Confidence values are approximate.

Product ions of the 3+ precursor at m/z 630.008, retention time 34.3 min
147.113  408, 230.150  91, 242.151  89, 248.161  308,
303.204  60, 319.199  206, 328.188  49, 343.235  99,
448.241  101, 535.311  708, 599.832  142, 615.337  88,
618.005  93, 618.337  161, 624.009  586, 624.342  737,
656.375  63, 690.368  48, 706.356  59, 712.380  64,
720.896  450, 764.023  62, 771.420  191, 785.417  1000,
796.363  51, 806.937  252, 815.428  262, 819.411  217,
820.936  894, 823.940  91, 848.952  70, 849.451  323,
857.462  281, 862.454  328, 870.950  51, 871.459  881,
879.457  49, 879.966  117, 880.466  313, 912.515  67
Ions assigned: 785.42: b13^2+ | 820.94: b14^2+ | 871.46: b15^2+ | 624.34: p-H2O^3+ M+1 | 535.31: b9^2+ | 624.01: p-H2O^3+ | 720.90: b12^2+ | 147.11: y1 | 862.45: b15-H2O^2+ | 248.16: y2 | 815.43: y14-NH3^2+ | 819.41: y7 | 319.20: y3 | 771.42: y13-H2O^2+ | 599.83: b10^2+ | 448.24: y4 | 230.15: y2-H2O | 823.94: y14^2+ | 242.15: b2 | 712.38: b12-NH3^2+ | 656.38: b11^2+ | 879.46: y15-NH3^2+ | 690.37: y6
Plausible peptides:
* LQSLSRRLDELEEATK: confident, 99%
Calculated monoisotopic mass: 1887.0062 Da
Bond coverage: 8 of 15
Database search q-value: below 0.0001
Precursor neutral mass: 1887.002 Da

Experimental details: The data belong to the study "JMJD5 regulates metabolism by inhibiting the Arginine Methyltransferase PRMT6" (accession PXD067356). Species listed for the study: Homo sapiens and Mus musculus. Sample conditions: genotype: JMJD5 wild type. Proteins were proteolysed with trypsin. MS/MS on Orbitrap Fusion Lumos, fragmentation by HCD.